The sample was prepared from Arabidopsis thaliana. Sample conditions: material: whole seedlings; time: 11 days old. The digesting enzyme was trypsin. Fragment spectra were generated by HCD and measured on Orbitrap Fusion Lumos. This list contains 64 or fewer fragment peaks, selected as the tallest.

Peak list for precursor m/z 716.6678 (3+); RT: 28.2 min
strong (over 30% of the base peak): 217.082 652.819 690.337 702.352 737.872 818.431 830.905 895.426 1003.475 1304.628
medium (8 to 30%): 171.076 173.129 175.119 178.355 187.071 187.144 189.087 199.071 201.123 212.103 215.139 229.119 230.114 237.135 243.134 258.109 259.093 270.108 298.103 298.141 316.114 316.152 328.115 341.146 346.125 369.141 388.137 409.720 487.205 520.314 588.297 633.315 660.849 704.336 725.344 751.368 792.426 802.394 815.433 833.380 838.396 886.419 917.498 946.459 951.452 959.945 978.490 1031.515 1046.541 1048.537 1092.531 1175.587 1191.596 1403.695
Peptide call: AASEEGEAVEEEVKGGGGMVGR (secure)
Modifications: none | Calculated monoisotopic mass: 2146.9801 Da | Error: +0.7 ppm | Measured neutral mass: 2146.982 Da
Peak assignments: 690.337 y8, 830.905 y17(2+), 818.431 y9, 895.426 y18(2+), 737.872 y15(2+), 217.082 int. SE, 1304.628 y13, 652.819 y13(2+), 702.352 y14(2+), 917.498 y10, 189.087 int. SE-CO, 886.419 y18-H2O(2+), 1175.587 y12, 633.315 y7, 1046.541 y11, 802.394 y16(2+), 230.114 b3, 341.146 b4-H2O, 258.109 int. GEA, 588.297 y12(2+), 229.119 int. VE, 346.125 int. SEE, 199.071 int. SE-H2O, 959.945 y19(2+), 187.071 int. EG, 212.103 b3-H2O, 1403.695 y14, 175.119 y1, 259.093 int. EE, 409.720 y9(2+), 298.103 int. EEG-H2O, 201.123 int. VE-CO, 316.114 int. EEG, 388.137 int. EEE, 328.115 int. SEE-H2O, 487.205 int. VEEE
Another precursor seems to contribute: IEVNGENASPLYK/2 at m/z 717.37, with 243.134 b2, 520.314 y4, 792.426 y7, 978.490 y9, 1092.531 y10, 1191.596 y11